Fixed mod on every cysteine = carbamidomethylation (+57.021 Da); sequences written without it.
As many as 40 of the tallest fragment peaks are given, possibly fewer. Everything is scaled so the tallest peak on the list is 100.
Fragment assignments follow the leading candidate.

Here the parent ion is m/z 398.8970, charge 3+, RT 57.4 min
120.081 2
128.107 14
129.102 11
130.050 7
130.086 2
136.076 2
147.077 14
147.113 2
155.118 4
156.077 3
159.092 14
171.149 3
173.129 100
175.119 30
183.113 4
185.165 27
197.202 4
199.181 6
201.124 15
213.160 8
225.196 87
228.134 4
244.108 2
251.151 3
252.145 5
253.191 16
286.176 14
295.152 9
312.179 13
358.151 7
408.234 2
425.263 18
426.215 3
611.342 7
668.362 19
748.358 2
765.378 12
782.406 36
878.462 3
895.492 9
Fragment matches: 175.119: y1 | 312.179: y2 | 425.263: y3 | 611.342: y4 | 668.362: y5 | 782.406: y6 | 895.492: y7 | 201.124: b2 | 295.152: y2-NH3 | 408.234: y3-NH3 | 765.378: y6-NH3 | 878.462: y7-NH3 | 183.113: b2-H2O | 173.129: a2 | 185.165: int. VL-CO | 213.160: int. VL | 228.134: int. LN | 244.108: int. GW | 251.151: int. IH | 358.151: int. NGW | 159.092: W immonium
Top hit: TVVLNGWIHR [very strong, 99%]
Formula: C55H87N17O13
Monoisotopic mass: 1193.6669 Da
Bonds covered: 8 of 9
Species: Treponema denticola
Measured neutral mass: 1193.669 Da
Residues whose order the peaks leave open: T1-V2

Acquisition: Biological source: Treponema denticola ATCC 35405. enzyme=trypsin. Mass spectrometer Q Exactive, fragmentation HCD.